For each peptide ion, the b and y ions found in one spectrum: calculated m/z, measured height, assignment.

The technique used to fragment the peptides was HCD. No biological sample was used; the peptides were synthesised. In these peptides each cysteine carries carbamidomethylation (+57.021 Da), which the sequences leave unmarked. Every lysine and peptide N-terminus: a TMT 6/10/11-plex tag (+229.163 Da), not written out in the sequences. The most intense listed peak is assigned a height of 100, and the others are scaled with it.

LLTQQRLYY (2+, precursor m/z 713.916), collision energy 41
	343.254;100 [b1]
	456.338;100 [b2]
	557.386;79 [b3]
	685.445;68 [b4]
	1084.579;65 [y8]
	485.306;54 [b6 2+]
	971.495;42 [y7]
	813.503;38 [b5]
	345.145;17 [y2]
	870.447;17 [y6]
	614.330;13 [y4]
	742.388;13 [y5]
	182.081;12 [y1]
	623.379;7 [b8 2+]

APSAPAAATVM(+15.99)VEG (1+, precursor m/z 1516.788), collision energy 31
	556.329;100 [b4]
	866.493;58 [b8]
	301.207;57 [b1]
	795.456;51 [b7]
	967.541;49 [b9]
	1066.609;46 [b10]
	724.419;39 [b6]
	485.292;26 [b3]
	1213.645;19 [b11]
	961.466;18 [y10]
	1216.588;13 [y13]
	1441.756;13 [b13]

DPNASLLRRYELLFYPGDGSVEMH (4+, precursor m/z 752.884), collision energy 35
	156.077;100 [y1]
	784.085;50 [b18 3+]
	908.139;46 [b22 3+]
	694.384;30 [b15 3+]
	832.102;27 [b20 3+]
	287.117;26 [y2]
	345.197;25 [b1]
	640.030;19 [b14 3+]
	928.383;12 [y9]
	464.695;10 [y9 2+]
	591.007;10 [b13 3+]
	515.618;9 [b11 3+]
	865.125;9 [b21 3+]
	803.092;7 [b19 3+]
	951.820;7 [b23 3+]
	416.160;6 [y3]
	831.330;6 [y8]
	659.282;5 [y6]
	553.312;4 [b12 3+]
	745.742;4 [b17 3+]
	827.446;4 [b6]
	959.541;4 [b14 2+]
	1175.623;4 [b18 2+]
	726.735;3 [b16 3+]
	772.923;3 [b11 2+]
	829.465;3 [b12 2+]
	886.007;3 [b13 2+]
	546.227;2 [y10 2+]
	602.260;2 [y5]
	626.870;2 [b9 2+]
	774.309;2 [y7]
	888.779;2 [y23 3+]
	1041.073;2 [b15 2+]
	1247.650;2 [b20 2+]

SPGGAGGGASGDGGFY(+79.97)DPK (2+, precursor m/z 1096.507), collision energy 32
	473.328;100 [y2]
	1100.517;18 [b12]
	1719.685;16 [b17]
	317.202;14 [b1]
	1092.496;11 [y7]
	938.409;8 [y18 2+]
	376.276;3 [y1]
	599.335;3 [b5]
	841.437;3 [b9]
	471.276;2 [b3]
	528.298;2 [b4]
	588.355;2 [y3]
	656.357;2 [b6]
	713.378;2 [b7]
	770.399;2 [b8]
	928.469;2 [b10]
	1351.577;2 [y10]
	1875.811;2 [y18]
	1035.475;1 [y6]
	1157.538;1 [b13]
	1264.545;1 [y9]

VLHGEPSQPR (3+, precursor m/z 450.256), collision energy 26
	584.315;100 [y5]
	383.226;93 [b5 2+]
	290.194;44 [b3 2+]
	318.705;44 [b4 2+]
	292.661;39 [y5 2+]
	442.323;38 [b2]
	770.379;31 [y7]
	765.446;16 [b5]
	487.262;9 [y4]
	579.382;8 [b3]
	713.358;7 [y6]
	329.239;5 [b1]
	454.223;5 [y8 2+]
	272.172;4 [y2]
	431.753;4 [b6 2+]
	636.403;3 [b4]
	175.119;2 [y1]
	400.230;2 [y3]
	539.298;2 [b8 2+]
	475.269;1 [b7 2+]
	510.765;1 [y9 2+]

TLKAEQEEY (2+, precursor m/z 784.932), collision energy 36
	629.874;100 [b7 2+]
	694.395;81 [b8 2+]
	501.323;75 [b5 2+]
	565.353;70 [b6 2+]
	331.218;27 [b1]
	444.302;22 [b2]
	1001.640;18 [b5]
	1125.562;18 [y7]
	801.560;17 [b3]
	1238.647;16 [y8]
	436.802;15 [b4 2+]
	182.081;9 [y1]
	872.597;9 [b4]
	1129.698;8 [b6]
	311.124;2 [y2]

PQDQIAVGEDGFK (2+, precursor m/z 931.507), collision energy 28
	580.366;100 [y3]
	570.308;86 [b3]
	881.457;39 [y6]
	981.557;33 [b7]
	882.488;31 [b6]
	1282.648;31 [b10]
	811.451;27 [b5]
	376.276;26 [y1]
	1051.562;23 [y8]
	1292.705;23 [y10]
	698.367;19 [b4]
	980.525;16 [y7]
	695.393;15 [y4]
	455.282;11 [b2]
	1164.646;7 [y9]
	1167.621;6 [b9]
	824.435;5 [y5]
	523.344;4 [y2]
	1038.578;4 [b8]
	1486.738;3 [b12]
	1407.732;2 [y11]

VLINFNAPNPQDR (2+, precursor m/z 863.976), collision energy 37
	329.239;100 [b1]
	442.323;87 [b2]
	175.119;69 [y1]
	555.407;36 [b3]
	669.450;34 [b4]
	515.257;26 [y4]
	726.353;24 [y6]
	1172.544;24 [y10]
	1398.712;23 [y12]
	930.561;22 [b6]
	1001.598;18 [b7]
	1285.628;17 [y11]
	816.518;14 [b5]
	797.390;13 [y7]
	911.433;12 [y8]
	1058.501;11 [y9]
	290.146;5 [y2]
	1212.694;5 [b9]
	1552.832;5 [b12]
	629.300;2 [y5]
	418.204;1 [y3]

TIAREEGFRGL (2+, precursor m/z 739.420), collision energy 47
	331.218;100 [b1]
	444.302;65 [b2]
	549.314;44 [y5]
	515.339;43 [b3]
	678.357;19 [y6]
	345.224;17 [y3]
	132.102;14 [y1]
	807.400;10 [y7]
	189.123;9 [y2]
	465.266;8 [b6 2+]
	492.293;6 [y4]
	671.440;6 [b4]
	493.777;5 [b7 2+]
	645.362;5 [b9 2+]
	673.873;5 [b10 2+]
	986.547;5 [b7]
	1133.615;5 [b8]
	517.773;4 [y9 2+]
	567.311;3 [b8 2+]
	400.745;2 [b5 2+]

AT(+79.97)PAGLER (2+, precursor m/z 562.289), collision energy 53
	175.119;100 [y1]
	301.207;49 [b1]
	642.357;24 [y6]
	304.162;9 [y2]
	474.267;9 [y4]
	545.304;7 [y5]
	482.221;5 [b2]
	417.246;3 [y3]
	579.274;1 [b3]

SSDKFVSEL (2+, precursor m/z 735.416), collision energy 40
	519.261;100 [b3]
	512.297;44 [b5 2+]
	438.763;25 [b4 2+]
	561.832;25 [b6 2+]
	317.202;23 [b1]
	404.234;11 [b2]
	605.348;11 [b7 2+]
	951.571;11 [y6]
	669.869;8 [b8 2+]
	1153.630;5 [y8]
	132.102;3 [y1]
	1023.588;3 [b5]
	876.519;2 [b4]
	261.145;1 [y2]
	1066.598;1 [y7]

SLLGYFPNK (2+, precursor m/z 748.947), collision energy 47
	317.202;100 [b1]
	430.286;63 [b2]
	600.392;58 [b4]
	587.371;48 [y3]
	376.276;31 [y1]
	543.370;31 [b3]
	763.455;15 [b5]
	490.319;12 [y2]
	734.440;9 [y4]
	910.524;2 [b6]
	954.525;1 [y6]

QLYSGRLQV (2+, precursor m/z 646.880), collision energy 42
	358.229;100 [b1]
	471.313;60 [b2]
	359.229;39 [y3]
	468.269;39 [y8 2+]
	634.376;29 [b3]
	467.769;15 [b6 2+]
	778.430;12 [b5]
	721.408;11 [b4]
	246.145;10 [y2]
	659.383;8 [y6]
	822.447;8 [y7]
	935.531;7 [y8]
	572.352;5 [y5]
	118.086;4 [y1]
	524.311;4 [b7 2+]
	515.330;2 [y4]

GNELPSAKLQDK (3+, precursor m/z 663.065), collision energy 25
	806.459;100 [b11 2+]
	376.276;56 [y1]
	672.916;38 [y8 2+]
	729.458;35 [y9 2+]
	628.374;28 [b8 2+]
	643.361;25 [b4]
	684.916;24 [b9 2+]
	530.277;23 [b3]
	748.945;16 [b10 2+]
	732.445;13 [y4]
	619.361;11 [y3]
	491.303;8 [y2]
	851.001;8 [y11 2+]
	545.355;7 [y5 2+]
	580.874;6 [y6 2+]
	793.980;6 [y10 2+]
	287.192;3 [b1]
	401.235;3 [b2]
	898.483;3 [b7]